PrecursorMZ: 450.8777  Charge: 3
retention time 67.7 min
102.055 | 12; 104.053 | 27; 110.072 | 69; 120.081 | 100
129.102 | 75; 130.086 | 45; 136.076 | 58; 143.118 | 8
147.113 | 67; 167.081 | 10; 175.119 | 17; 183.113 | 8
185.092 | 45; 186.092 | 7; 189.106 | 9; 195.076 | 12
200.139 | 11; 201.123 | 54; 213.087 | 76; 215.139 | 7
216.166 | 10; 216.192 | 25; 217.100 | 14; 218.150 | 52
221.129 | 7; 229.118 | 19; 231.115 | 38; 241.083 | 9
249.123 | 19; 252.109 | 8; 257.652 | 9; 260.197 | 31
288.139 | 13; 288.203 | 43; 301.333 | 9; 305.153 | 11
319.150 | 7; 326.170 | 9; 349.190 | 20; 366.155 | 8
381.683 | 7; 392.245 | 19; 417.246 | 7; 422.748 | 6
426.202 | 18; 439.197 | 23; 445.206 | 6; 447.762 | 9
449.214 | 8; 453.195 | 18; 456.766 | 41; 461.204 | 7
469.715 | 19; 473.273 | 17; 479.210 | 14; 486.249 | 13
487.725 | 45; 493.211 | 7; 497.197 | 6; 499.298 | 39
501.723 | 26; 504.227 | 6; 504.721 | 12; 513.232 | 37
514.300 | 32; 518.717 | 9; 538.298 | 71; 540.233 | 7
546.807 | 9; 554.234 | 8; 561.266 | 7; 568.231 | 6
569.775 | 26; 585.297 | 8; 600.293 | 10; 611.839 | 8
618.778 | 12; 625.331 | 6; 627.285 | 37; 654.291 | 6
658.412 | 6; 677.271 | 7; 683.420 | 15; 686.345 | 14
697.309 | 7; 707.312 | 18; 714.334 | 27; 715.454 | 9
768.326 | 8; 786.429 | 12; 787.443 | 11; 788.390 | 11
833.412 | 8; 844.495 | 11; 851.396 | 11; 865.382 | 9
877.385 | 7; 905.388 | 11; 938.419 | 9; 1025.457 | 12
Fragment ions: 147.113 -> y1, 218.150 -> y2, 349.190 -> y3, 486.249 -> y4, 600.293 -> y5, 714.334 -> y6, 851.396 -> y7, 426.202 -> y7++, 938.419 -> y8, 469.715 -> y8++, 1025.457 -> y9, 513.232 -> y9++, 569.775 -> y10++, 627.285 -> y11++, 213.087 -> b2, 326.170 -> b3, 319.150 -> b6++, 865.382 -> b8, 501.723 -> b9++, 129.102 -> y1-H2O, 130.086 -> y1-NH3, 200.139 -> y2-H2O, 201.123 -> y2-NH3, 697.309 -> y6-NH3, 461.204 -> y8-NH3++, 504.227 -> y9-H2O++, 504.721 -> y9-NH3++, 561.266 -> y10-NH3++, 618.778 -> y11-NH3++, 195.076 -> b2-H2O, 493.211 -> b9-NH3++, 185.092 -> a2, 445.206 -> parent-NH3+++, 229.118 -> int. DL, 252.109 -> int. HN, 104.053 -> Imm-M, 110.072 -> Imm-H
Peptide: PDLSSHNNHMAK
ID confidence: confident, 99%
PTMs: none
Molecular formula: C55H87N19O19S
Calculated mass: 1349.6146 Da
Error: -2.5 ppm
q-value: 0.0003
Protein: Creatine kinase B-type (Ckb, Q04447)
Measured neutral mass: 1349.611 Da
Specificity: one end was not made by the enzyme

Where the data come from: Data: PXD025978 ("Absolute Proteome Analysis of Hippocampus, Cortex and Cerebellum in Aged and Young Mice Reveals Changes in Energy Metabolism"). Organism: Mus musculus. Experimental condition: strain: C57BL/10J; extract: SDS lysate, MED FASP LysC and trypsin digest. Protease used: trypsin. Instrument used: Q Exactive HF. Fragmentation used: HCD.